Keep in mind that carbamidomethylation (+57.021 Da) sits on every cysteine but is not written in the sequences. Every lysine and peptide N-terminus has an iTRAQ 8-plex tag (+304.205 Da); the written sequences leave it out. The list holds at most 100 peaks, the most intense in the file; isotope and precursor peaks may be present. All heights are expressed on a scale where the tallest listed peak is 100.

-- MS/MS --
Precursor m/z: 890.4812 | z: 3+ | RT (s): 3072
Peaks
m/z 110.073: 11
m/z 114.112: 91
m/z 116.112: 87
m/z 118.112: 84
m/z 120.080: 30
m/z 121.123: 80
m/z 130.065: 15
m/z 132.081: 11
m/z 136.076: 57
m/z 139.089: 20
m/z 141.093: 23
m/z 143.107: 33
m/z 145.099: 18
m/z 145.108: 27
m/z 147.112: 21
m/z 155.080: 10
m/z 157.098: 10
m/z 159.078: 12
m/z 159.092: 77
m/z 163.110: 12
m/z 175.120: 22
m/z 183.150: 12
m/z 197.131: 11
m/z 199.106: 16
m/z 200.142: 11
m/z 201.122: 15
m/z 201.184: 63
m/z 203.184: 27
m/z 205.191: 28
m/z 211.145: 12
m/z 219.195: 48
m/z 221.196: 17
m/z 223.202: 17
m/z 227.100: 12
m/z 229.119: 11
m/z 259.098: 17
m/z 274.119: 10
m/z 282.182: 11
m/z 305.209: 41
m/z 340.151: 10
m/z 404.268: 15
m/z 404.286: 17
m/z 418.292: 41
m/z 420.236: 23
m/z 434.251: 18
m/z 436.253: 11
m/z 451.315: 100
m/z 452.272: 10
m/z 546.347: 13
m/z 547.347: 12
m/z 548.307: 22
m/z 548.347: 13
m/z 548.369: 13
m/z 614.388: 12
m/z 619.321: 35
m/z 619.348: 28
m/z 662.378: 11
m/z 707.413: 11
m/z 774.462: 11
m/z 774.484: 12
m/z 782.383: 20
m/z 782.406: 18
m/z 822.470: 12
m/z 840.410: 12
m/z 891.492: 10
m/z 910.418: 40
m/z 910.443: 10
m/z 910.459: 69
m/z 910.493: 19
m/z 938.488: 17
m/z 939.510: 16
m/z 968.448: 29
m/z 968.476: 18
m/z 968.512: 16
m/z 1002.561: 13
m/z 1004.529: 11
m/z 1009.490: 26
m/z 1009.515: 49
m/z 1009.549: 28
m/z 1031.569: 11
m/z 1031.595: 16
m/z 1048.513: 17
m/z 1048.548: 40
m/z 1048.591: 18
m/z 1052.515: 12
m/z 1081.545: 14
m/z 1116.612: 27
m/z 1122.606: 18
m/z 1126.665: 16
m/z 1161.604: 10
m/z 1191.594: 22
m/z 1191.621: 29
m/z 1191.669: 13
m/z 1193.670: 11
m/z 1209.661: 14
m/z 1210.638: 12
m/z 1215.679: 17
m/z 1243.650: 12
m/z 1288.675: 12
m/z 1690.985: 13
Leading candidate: ENAYQVISWLLPENQEK
ID confidence: confident, 99%
Modified residues: only the fixed ones
Molecular formula: C107[13C]14H189N29[15N]2O36
Precursor error: -3.9 ppm
Intensity explained: 38%
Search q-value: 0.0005
Source protein: glucuronosyltransferase (UGT3A2, A0ABI7Y1P7)
Taxon: Felis catus
Precursor neutral mass: 2668.422 Da
Order taken from the database: W9-L11, P12-E13, N14-E16
Peak labels: tag reporter (114.112), tag reporter (116.112), tag reporter (118.112), tag reporter (121.123), immonium Y (136.076), immonium W (159.092), b1 (434.251), y1 (451.315), b2 (548.307), b3 (619.348), b4 (782.406), y4 (822.470), b5 (910.459), b6 (1009.515), y6 (1048.548), b7 (1122.606), b8-H2O (1191.621), b8 (1209.661)

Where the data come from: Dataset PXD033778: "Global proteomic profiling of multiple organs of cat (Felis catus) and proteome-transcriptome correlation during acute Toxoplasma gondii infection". The sample under study is from Felis catus. Conditions of this sample: time: 7 days post-infection. Digestion enzyme: trypsin. The measurements were made on TripleTOF 5600.